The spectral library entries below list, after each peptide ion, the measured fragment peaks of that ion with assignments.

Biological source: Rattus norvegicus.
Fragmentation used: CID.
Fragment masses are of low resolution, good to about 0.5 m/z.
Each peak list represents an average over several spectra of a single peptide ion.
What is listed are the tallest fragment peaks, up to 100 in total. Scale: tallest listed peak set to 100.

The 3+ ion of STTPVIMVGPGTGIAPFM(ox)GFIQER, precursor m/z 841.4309
432.30 <6> y3
465.40 <8>
536.40 <8>
537.50 <7>
545.50 <6>
554.10 <8>
555.50 <7>
563.30 <10>
564.60 <15>
565.30 <6>
571.00 <51>
571.50 <15> b12^2
580.60 <6>
581.40 <11>
596.60 <8>
597.40 <7>
599.40 <30> b6
600.50 <9> b6 isotope
606.30 <40> y10^2
668.60 <6>
674.40 <8> y5-H2O
679.40 <11>
688.70 <16>
689.60 <12>
691.50 <9> y12^2
692.70 <14>
707.70 <7>
712.30 <11> b7-H2O
714.60 <7>
727.60 <8>
730.50 <12> b7
731.50 <6> b7 isotope
743.60 <7>
749.20 <25> y6
750.40 <14>
766.40 <8>
770.20 <8>
784.60 <8>
787.50 <8>
793.40 <28>
798.10 <12>
811.20 <61>
812.30 <26>
813.30 <7>
814.40 <6>
815.70 <6>
816.50 <6>
819.00 <35> y15^2
819.70 <15>
820.70 <9>
822.10 <22>
822.60 <20>
823.40 <30>
824.30 <7>
825.50 <7>
826.50 <9>
827.70 <16>
829.30 <34> b8
830.50 <15>
831.80 <16>
887.20 <10>
888.70 <6>
897.10 <42> y17^2
898.00 <17>
899.00 <7>
952.00 <14>
962.70 <100> y18^2
963.50 <65>
964.70 <11>
965.90 <6>
984.30 <8>
990.00 <6>
1005.70 <6>
1010.50 <7>
1016.40 <8>
1017.10 <7>
1019.30 <31> y19^2
1019.80 <30>
1076.60 <9>
1086.60 <6>
1099.70 <8>
1114.40 <7>
1117.20 <15> y21^2
1118.10 <7>
1122.40 <13>
1123.70 <8>
1125.50 <8>
1127.10 <7>
1128.40 <11>
1140.60 <49> y9
1141.50 <31>
1142.50 <11>
1147.50 <8>
1174.90 <7>
1211.60 <19> y10
1212.40 <8> y10 isotope
1311.70 <9> b14
1375.60 <6>
1382.50 <15>
1383.60 <7>
Confidence: 0.99

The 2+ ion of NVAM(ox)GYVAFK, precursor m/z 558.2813
169.10 <1>
186.10 <13> a2
197.10 <1>
214.10 <15> b2
215.10 <1>
268.10 <1>
285.20 <5> b3
294.20 <4> y2
365.20 <8> y3
420.00 <1>
432.20 <5> b4
447.50 <1>
451.90 <18> y8^2
464.20 <4> y4
472.10 <1>
501.30 <4> y9^2
501.90 <1>
505.30 <2>
506.40 <4>
507.40 <1>
509.70 <1>
520.20 <4>
521.30 <2>
522.30 <1>
523.10 <1>
525.50 <1>
526.40 <4>
531.30 <1>
532.30 <2>
537.00 <1>
538.90 <1>
539.70 <1>
541.00 <9>
541.40 <9>
542.30 <1>
548.50 <3>
549.10 <8>
549.90 <4>
627.30 <2>
635.10 <1>
652.30 <3> b6
684.30 <13> y6
685.40 <4> y6 isotope
715.20 <3>
734.30 <2> b7-NH3
742.60 <1>
751.20 <6> b7
752.30 <2> b7 isotope
805.40 <3> b8-NH3
822.30 <3> b8
823.40 <1> b8 isotope
831.30 <20> y7
832.30 <8> y7 isotope
838.50 <1>
902.30 <100> y8
903.40 <42> y8 isotope
904.30 <1>
952.30 <1>
953.10 <1>
969.30 <6> b9
970.40 <2> b9 isotope
1011.40 <4>
1012.40 <2>
Confidence: 0.99